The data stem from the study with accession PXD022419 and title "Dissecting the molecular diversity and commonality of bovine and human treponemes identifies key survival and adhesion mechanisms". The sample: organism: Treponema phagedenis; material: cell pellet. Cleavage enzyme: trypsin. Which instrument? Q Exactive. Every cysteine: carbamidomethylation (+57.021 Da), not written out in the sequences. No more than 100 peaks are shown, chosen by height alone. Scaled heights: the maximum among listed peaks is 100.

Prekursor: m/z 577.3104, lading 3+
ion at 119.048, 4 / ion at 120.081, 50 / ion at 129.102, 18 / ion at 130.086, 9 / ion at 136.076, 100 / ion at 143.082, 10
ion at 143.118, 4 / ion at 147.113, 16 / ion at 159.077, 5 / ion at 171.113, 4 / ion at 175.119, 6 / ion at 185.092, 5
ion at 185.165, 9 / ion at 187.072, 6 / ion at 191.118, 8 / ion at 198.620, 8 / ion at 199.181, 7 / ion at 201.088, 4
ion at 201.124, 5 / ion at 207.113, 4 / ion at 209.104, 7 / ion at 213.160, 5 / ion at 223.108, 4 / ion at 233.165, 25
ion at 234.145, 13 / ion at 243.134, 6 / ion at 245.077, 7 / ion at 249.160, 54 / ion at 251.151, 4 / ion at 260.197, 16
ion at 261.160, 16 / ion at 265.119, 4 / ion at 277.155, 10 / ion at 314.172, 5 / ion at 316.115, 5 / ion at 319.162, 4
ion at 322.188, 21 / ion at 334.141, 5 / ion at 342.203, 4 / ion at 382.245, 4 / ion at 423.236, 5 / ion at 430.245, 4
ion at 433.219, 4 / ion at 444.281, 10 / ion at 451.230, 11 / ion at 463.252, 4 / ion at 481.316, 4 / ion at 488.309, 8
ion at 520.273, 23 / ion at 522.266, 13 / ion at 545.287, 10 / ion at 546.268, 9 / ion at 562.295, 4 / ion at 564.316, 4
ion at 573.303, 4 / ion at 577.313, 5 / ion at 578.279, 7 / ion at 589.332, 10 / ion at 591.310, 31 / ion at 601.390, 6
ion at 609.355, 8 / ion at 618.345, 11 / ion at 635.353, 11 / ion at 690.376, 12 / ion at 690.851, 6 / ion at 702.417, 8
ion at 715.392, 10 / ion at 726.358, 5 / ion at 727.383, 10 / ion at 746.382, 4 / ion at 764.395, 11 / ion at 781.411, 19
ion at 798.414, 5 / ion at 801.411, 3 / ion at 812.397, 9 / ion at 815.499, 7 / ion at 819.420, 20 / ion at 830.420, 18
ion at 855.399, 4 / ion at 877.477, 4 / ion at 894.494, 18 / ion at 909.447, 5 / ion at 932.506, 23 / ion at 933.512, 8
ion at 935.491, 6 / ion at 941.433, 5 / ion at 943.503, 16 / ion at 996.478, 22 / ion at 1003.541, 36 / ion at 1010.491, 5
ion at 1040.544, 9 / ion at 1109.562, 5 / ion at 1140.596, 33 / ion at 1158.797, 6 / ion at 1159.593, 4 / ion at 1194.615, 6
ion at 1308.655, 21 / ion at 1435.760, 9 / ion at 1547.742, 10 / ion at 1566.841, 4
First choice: YLEALHALEVAGGTASK - confident
Theoretical neutral mass: 1728.9046 Da; Precursor error: +2.7 ppm; Bonds covered: 12 of 16; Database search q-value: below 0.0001; Measured neutral mass: 1728.909 Da; Order not fixed by the main ion series: E3-L5, G13-A15
Peak annotations: 147.113 is y1, 234.145 is y2, 463.252 is y5, 520.273 is y6, 591.310 is y7, 690.376 is y8, 819.420 is y9, 932.506 is y10, 1003.541 is y11, 1140.596 is y12, 1566.841 is y16, 277.155 is b2, 727.383 is b6, 798.414 is b7, 1040.544 is b9, 129.102 is y1-H2O, 130.086 is y1-NH3, 573.303 is y7-H2O, 801.411 is y9-H2O, 562.295 is y12-NH3(2+), 618.345 is y13-H2O(2+), 1435.760 is y15-H2O, 249.160 is a2, 577.313 is parent(3+), 143.118 is int(VA-CO), 159.077 is int(GT), 171.113 is int(VA), 201.088 is int(EA), 209.104 is int(HA), 243.134 is int(LE), 251.151 is int(LH), 314.172 is int(LEA), 322.188 is int(ALH), 342.203 is int(LEV), 451.230 is int(EALH), 136.076 is imm(Y), 933.512 is y10+i